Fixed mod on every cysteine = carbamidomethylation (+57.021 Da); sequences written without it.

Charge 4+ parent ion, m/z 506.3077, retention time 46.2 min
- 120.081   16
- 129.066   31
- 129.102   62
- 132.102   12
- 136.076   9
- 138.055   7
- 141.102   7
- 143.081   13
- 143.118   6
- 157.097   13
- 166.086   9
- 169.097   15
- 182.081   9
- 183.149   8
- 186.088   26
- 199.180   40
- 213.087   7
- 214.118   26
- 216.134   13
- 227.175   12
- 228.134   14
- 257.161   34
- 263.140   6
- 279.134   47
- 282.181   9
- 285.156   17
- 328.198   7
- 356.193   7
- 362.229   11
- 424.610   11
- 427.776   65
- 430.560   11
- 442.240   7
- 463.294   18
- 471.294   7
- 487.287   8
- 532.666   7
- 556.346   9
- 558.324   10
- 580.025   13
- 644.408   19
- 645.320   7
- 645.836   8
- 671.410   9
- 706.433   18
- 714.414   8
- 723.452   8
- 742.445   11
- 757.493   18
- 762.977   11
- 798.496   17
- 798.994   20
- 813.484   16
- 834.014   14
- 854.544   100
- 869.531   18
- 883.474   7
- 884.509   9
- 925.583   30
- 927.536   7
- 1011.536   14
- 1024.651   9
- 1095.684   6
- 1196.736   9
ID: AGGVAAAISKTAVAPIERVKL
Estimated probability: 99%
PTMs: none; Explained intensity: 69%; Bonds covered: 15 of 20; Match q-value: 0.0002; Source protein: ADP/ATP translocase 2 (SLC25A5, P05141); Protein positions: 14-34; Species: Homo sapiens; Order not shown by the fragments: A1-G2, S9-K10, E17-K20
Peaks accounted for: y(1) = 132.102; y(5) = 644.408; y(6) = 757.493; y(7) = 854.544; y(7)(2+) = 427.776; y(8) = 925.583; y(8)(2+) = 463.294; y(9) = 1024.651; y(10) = 1095.684; y(11) = 1196.736; y(13)(2+) = 706.433; y(13)(3+) = 471.294; y(14)(2+) = 762.977; y(15)(2+) = 798.496; y(15)(3+) = 532.666; y(16)(2+) = 834.014; y(16)(3+) = 556.346; y(17)(2+) = 869.531; y(17)(3+) = 580.025; b(2) = 129.066; b(3) = 186.088; b(4) = 285.156; b(5) = 356.193; a(4) = 257.161; a(5) = 328.198; int(GV-CO) = 129.102; int(AP-CO) = 141.102; int(AA) = 143.081; int(GV) = 157.097; int(AP) = 169.097; int(GGV) = 214.118; int(SK) = 216.134; int(GVA) = 228.134; int(API) = 282.181; int(PIERVK) = 723.452; y(15)(2+) isotope = 798.994

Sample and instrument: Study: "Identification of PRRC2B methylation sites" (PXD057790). In terms of species, the sample is from Homo sapiens. The study asks whether arginines in the RG-rich regions of the human RNA-binding protein PRRC2B are methylated. HA-tagged PRRC2B was immunoprecipitated from transfected HEK 293T cells, digested with chymotrypsin and analysed by LC-MS/MS to map methylated arginines. Sample details: strain: HEK 293T; extract: chymotrypsin digest. The protease here was chymotrypsin. Precursors were fragmented using HCD; instrument: Q Exactive.